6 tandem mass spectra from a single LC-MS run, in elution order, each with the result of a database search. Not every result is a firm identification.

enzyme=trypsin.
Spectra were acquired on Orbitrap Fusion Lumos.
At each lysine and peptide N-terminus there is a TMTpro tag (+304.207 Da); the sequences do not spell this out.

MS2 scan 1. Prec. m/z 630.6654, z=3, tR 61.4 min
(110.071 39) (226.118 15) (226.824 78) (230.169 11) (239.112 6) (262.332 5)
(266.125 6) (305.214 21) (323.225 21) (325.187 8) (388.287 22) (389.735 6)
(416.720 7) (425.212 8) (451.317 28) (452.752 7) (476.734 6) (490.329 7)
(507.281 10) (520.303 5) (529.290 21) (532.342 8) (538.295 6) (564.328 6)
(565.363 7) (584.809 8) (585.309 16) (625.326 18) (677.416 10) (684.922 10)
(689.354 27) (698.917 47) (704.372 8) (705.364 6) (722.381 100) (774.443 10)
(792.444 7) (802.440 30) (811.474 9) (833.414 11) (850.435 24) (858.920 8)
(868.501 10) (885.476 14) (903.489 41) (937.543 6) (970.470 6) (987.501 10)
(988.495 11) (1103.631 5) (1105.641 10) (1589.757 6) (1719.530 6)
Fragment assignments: 425.212: y3 +YSR; 538.295: y4 +L; 625.326: y5 +S; 722.381: y6 +P; 850.435: y7 +Q; 987.501: y8 +H; 689.354: b3 +Q(-nh3)SW; 802.440: b4 +L; 903.489: b5 +T; 584.809: b7^2+ +HQ; 704.372: y6-18; 705.364: y6-17; 833.414: y7-17; 416.720: y7-18^2+; 970.470: y8-17; 885.476: b5-18; 774.443: a4; 226.118: internal-QP; 239.112: internal-TH; 266.125: internal-HQ; 110.071: imm(H); 305.214: cleaved tag
Rank 1: Q(-nh3)SWLTHQPSLYSR
Confidence in the match: 40%
Other contenders: something else (prob. 60%)
Measured neutral mass: 1888.974 Da

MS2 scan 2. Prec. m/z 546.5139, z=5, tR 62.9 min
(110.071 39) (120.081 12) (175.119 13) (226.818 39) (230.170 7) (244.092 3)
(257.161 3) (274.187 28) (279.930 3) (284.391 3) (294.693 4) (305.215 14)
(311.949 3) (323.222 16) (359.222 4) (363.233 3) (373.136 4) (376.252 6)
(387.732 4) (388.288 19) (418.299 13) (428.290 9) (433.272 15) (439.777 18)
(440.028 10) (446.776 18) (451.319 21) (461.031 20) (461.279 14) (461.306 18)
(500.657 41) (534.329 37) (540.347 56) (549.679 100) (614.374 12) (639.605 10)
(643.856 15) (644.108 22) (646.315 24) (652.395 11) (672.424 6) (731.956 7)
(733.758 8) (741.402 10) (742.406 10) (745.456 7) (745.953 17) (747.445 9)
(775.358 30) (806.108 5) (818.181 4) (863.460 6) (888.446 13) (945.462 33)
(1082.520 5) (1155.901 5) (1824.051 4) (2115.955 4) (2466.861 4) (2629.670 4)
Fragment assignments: 175.119: y1 +R; 274.187: y2 +V; 646.315: y5 +DQE; 775.358: y6 +Q(deam); 888.446: y7 +L; 945.462: y8 +G; 1082.520: y9 +H; 376.252: b1 +A; 323.222: b3^2+ +LR; 428.290: b5^2+ +PL; 534.329: b7^2+ +PD; 500.657: b8^3+ +K; 549.679: b9^3+ +F; 614.374: b11^3+ +HG; 257.161: y2-17; 363.233: b4-17^2+; 244.092: internal-DQ; 373.136: internal-Q(deam)DQ; 110.071: imm(H); 120.081: imm(F); 305.215: cleaved tag
Rank 1: ALRPLPDKFHGLQ(deam)DQEVR
Confidence in the match: 98%
PTMs: deamidation on Q13; Theoretical neutral mass: 2727.5317 Da; Precursor error: +0.5 ppm; Measured neutral mass: 2727.533 Da; Stretches of unproven order: L2-R3, P4-L5, P6-D7, D14-E16

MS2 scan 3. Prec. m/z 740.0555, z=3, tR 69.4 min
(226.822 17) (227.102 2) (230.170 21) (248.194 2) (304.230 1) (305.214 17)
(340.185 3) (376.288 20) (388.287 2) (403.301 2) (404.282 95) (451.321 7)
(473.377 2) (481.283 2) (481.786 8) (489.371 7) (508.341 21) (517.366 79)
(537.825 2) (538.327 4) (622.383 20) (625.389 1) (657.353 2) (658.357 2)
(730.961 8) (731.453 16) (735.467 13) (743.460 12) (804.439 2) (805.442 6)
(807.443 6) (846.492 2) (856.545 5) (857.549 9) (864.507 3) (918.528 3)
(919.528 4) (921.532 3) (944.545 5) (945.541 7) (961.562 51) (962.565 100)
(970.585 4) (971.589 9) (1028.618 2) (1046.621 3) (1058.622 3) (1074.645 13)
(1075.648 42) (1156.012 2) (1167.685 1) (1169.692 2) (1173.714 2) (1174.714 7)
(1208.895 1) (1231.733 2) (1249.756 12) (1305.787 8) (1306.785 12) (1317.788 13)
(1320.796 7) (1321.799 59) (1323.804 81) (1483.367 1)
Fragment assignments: no assignments
Rank 1: no reliable match
Measured neutral mass: 2217.145 Da

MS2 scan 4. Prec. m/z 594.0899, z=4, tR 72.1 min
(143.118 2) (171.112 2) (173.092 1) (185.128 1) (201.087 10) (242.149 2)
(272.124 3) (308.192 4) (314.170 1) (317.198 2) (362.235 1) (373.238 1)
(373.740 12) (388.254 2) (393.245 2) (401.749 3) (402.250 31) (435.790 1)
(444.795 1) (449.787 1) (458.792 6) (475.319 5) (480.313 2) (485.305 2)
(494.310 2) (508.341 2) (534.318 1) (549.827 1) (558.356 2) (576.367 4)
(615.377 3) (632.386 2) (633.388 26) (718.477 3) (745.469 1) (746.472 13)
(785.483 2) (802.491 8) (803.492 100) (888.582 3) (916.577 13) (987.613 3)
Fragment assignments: 718.477: y4; 388.254: y5^2+ +G; 888.582: y6 +L; 444.795: y6^2+; 558.356: y8^2+ +NL
Rank 1: TATTWGYNGNLLGPAVK isolated at M+2
Confidence in the match: 45%
Other contenders: NLTLMVGFNRRFAPLYR isolated at M+1 (prob. 20%); something else (prob. 35%)
Different peptides fit this precursor.
Measured neutral mass: 2372.330 Da (M+2 peak)

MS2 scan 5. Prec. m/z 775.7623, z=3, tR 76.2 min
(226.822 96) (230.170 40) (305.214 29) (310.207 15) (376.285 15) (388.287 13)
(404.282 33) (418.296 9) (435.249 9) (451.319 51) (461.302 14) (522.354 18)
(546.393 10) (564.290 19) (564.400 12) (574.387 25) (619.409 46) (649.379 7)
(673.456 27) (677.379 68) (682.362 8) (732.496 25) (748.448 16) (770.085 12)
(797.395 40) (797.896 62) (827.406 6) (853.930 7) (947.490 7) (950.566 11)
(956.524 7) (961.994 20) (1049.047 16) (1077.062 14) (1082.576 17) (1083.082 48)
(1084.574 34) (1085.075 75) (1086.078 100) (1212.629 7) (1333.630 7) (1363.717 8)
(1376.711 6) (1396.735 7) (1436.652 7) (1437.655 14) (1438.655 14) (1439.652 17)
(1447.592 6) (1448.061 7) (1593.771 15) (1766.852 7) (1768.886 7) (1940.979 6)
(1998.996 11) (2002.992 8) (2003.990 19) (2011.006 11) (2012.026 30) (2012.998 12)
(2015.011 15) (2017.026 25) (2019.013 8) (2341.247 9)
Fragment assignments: 451.319: y1 +K; 522.354: y2 +A; 619.409: y3 +P; 310.207: y3^2+; 732.496: y4 +L; 435.249: y5^2+ +D(na); 956.524: y6 +S; 1212.629: y9 +ANA; 404.282: b1 +V; 461.302: b2 +G; 574.387: b3 +I; 673.456: b4 +V; 950.566: b6 +YN; 1593.771: b12; 376.285: a1; 546.393: a3; 770.085: precursor-17^3+; 305.214: cleaved tag
Rank 1: VGIVYNYANASDLPAK with a sodium ion in place of a proton (+21.982 Da) (unlocalised)
Confidence in the match: 90%
Measured neutral mass: 2324.265 Da

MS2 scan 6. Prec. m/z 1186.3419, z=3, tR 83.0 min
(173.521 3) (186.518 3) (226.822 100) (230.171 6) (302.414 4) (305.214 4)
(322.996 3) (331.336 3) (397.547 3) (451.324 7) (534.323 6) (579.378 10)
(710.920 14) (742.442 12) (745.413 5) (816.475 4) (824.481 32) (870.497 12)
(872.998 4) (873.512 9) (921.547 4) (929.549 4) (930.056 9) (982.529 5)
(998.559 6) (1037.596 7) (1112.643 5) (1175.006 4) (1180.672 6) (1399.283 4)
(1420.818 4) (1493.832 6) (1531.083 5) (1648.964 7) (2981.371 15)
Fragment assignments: 451.324: y1 +K; 579.378: y2 +Q; 742.442: y3 +Y; 870.497: y4 +Q; 998.559: y5 +Q; 534.323: b3 +AGT; 1420.818: b8; 710.920: b8^2+; 824.481: b10^2+ +LN; 872.998: b11^2+ +P; 929.549: b12^2+ +I; 1399.283: b21-17^2+; 305.214: cleaved tag; 930.056: b12^2+ iso1
Rank 1: AGTPEKLDLNPIGTGPFQLQQYQK isolated at M+1
Confidence in the match: 90%
PTMs: only the fixed ones; Theoretical neutral mass: 3554.9919 Da; Measured neutral mass: 3556.004 Da (M+1 peak); Stretches of unproven order: A1-T3, P4-D8, L9-N10, G13-L19